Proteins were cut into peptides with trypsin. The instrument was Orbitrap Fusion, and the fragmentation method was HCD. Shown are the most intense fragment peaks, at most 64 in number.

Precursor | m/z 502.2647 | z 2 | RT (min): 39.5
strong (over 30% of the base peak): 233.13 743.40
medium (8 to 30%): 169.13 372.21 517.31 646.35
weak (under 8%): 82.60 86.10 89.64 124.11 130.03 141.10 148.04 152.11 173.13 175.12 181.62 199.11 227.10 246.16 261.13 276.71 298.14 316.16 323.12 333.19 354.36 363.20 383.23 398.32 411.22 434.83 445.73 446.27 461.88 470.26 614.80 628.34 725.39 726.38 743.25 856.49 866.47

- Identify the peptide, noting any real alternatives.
  M(ox)LPEAISAR
ID confidence: 99%
Next best: n/a

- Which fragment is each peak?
  y1 +R	175.12
y2 +A	246.16
y3 +S	333.19
y4 +I	446.27
y5 +A	517.31
y6 +E	646.35
y7 +P	743.40
y7^2+	372.21
y8 +L	856.49
b2 +M(ox)L	261.13
y3-NH3	316.16
y6-H2O	628.34
y7-H2O	725.39
y7-NH3	726.38
y7-H2O^2+	363.20
a2	233.13
precursor-CH4SO^2+	470.26
internal PE-CO	199.11
internal PE	227.10
internal PEA	298.14
internal LPEA	411.22
immonium L/I	86.10

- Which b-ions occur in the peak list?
  b2.